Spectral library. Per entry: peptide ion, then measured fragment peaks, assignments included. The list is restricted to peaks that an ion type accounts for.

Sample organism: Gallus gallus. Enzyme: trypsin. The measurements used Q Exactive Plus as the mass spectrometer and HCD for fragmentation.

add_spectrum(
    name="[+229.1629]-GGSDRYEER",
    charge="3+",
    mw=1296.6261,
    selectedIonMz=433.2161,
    peakList=[(112.087,37.91,"imm. R-NH3"),(136.075,51.36,"imm. Y"),(158.092,23.74,"y1-NH3"),(175.118,100.00,"y1"),(230.169,34.94,"intact tag"),(304.161,81.01,"y2"),(344.212,17.27,"b2"),(351.688,32.00,"b5++"),(376.688,52.41,"y5++"),(431.245,22.24,"b3"),(497.741,34.48,"b7++"),(546.270,33.55,"b4"),(562.258,28.44,"b8++"),(596.267,34.56,"y4"),(685.338,17.23,"b5-NH3")]
)
Reliability: 0.99

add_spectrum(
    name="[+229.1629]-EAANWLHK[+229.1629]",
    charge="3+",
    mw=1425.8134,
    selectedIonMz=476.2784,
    peakList=[(110.071,52.62,"imm. H"),(159.091,91.16,"imm. W"),(230.170,56.22,"intact tag"),(257.171,47.90,"y2++"),(313.712,7.19,"y3++"),(331.216,4.12,"a1"),(359.212,8.42,"b1"),(376.275,82.23,"y1"),(430.248,16.21,"b2"),(495.324,5.69,"y2-H2O"),(501.286,31.91,"b3"),(513.334,79.57,"y2"),(587.333,11.12,"a4"),(615.328,100.00,"b4"),(626.417,13.71,"y3"),(773.415,18.39,"a5"),(801.404,26.26,"b5"),(914.484,9.50,"b6")]
)
Reliability: 0.99

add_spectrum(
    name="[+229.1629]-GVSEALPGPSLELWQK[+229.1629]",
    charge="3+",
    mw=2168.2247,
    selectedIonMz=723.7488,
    peakList=[(155.081,9.68,"internal PG"),(157.097,4.80,"internal PS-CO"),(159.091,13.16,"imm. W"),(167.082,4.06,"internal PS-H2O"),(185.092,3.96,"internal PS"),(230.170,23.12,"intact tag"),(243.135,3.74,"internal LE"),(339.166,6.95,"internal PGPS"),(376.275,38.45,"y1"),(386.258,7.22,"b2"),(427.218,5.62,"internal PSLE"),(452.252,5.46,"internal PGPSL"),(486.321,3.01,"y2-H2O"),(487.306,9.74,"y2-NH3"),(504.333,44.29,"y2"),(574.339,4.17,"a4"),(581.293,18.58,"internal PGPSLE"),(602.333,29.35,"b4"),(615.362,3.25,"y8++"),(645.377,10.16,"a5"),(673.371,81.20,"b5"),(690.412,48.39,"y3"),(692.394,9.97,"y10++"),(758.459,14.84,"a6"),(786.454,100.00,"b6"),(803.496,22.64,"y4"),(932.539,15.94,"y5"),(940.527,12.44,"b8"),(1045.625,3.90,"y6"),(1229.707,4.01,"y8"),(1286.729,3.69,"y9"),(1383.777,4.04,"y10")]
)
Reliability: 0.99